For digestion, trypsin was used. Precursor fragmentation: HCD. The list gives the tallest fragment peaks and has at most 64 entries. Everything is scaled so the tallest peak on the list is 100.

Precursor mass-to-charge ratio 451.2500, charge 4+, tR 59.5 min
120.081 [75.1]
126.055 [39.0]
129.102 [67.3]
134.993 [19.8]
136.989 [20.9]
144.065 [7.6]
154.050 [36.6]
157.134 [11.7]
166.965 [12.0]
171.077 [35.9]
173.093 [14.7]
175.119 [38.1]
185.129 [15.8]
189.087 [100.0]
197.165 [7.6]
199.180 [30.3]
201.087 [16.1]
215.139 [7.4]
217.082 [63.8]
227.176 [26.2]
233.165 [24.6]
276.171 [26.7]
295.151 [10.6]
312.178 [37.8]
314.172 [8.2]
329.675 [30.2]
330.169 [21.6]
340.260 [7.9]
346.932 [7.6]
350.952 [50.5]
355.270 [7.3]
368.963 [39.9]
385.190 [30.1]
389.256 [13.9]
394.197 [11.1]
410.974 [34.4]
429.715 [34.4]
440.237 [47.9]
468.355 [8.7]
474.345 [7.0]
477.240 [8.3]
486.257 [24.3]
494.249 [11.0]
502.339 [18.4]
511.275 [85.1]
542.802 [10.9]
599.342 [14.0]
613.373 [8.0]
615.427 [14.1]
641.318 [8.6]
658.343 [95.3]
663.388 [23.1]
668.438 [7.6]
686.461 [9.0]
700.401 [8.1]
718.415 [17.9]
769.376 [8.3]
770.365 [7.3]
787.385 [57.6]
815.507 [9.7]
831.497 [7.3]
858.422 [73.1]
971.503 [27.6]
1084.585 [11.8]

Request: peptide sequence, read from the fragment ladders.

Neutral precursor mass: 1800.971 Da, from m/z 451.2500 at charge 4+.

y ladder as read from the C-terminus, with water plus a proton (19.018) as the base:
y1 175.119: +156.101 = R
y2 312.178: +137.059 = H
y3 440.237: +128.059 = Q
y4 511.275: +71.038 = A
y5 658.343: +147.068 = F
y6 787.385: +129.042 = E
y7 858.422: +71.037 = A
y8 971.503: +113.081 = L/I
y9 1084.585: +113.082 = L/I
Last y ion to whole peptide (MH+): 717.39 = an unresolved gap

b ladder (N-terminus first), start = proton (1.007):
b2 217.082: +216.075 = possibly D + T, or E + S
b3 330.169: +113.087 = L/I
b4 477.240: +147.071 = F
b6 718.415: +241.175 = possibly K + L/I
b7 831.497: +113.082 = L/I

The steps fix <gap 216.075>LF<gap 241.175>LLAEFAQHR, where a mass stands for residues that they leave open. L = Leu or Ile.

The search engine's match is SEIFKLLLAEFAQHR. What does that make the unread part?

216.075 Da is SE, whose residues add up to 216.075.
241.175 Da is KL, whose residues add up to 241.179.
Total: 1800.989 Da calculated, 1800.971 Da from the precursor.

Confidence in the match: 90%
Peaks accounted for: immonium F = 120.081, int(LA-28) = 157.134, int(AE-28) = 173.093, y1 = 175.119, int(LA) = 185.129, a2 = 189.087, int(LL-28) = 199.180, int(AE) = 201.087, b2 = 217.082, int(LL) = 227.176, int(FK) = 276.171, y2-17 = 295.151, y2 = 312.178, int(LAE) = 314.172, y5^2 = 329.675, b3 = 330.169, int(LLL) = 340.260, int(KLL) = 355.270, y12^4 = 368.963, y6-18^2 = 385.190, int(IFK) = 389.256, y6^2 = 394.197, y7^2 = 429.715, y3 = 440.237, int(KLLL) = 468.355, b4 = 477.240, y8^2 = 486.257, y4-17 = 494.249, int(IFKL) = 502.339, y4 = 511.275, y9^2 = 542.802, y10^2 = 599.342, y5-17 = 641.318, y5 = 658.343, y11^2 = 663.388, b6-18 = 700.401, b6 = 718.415, y6-18 = 769.376, y6-17 = 770.365, y6 = 787.385, b7 = 831.497, y7 = 858.422, y8 = 971.503, y9 = 1084.585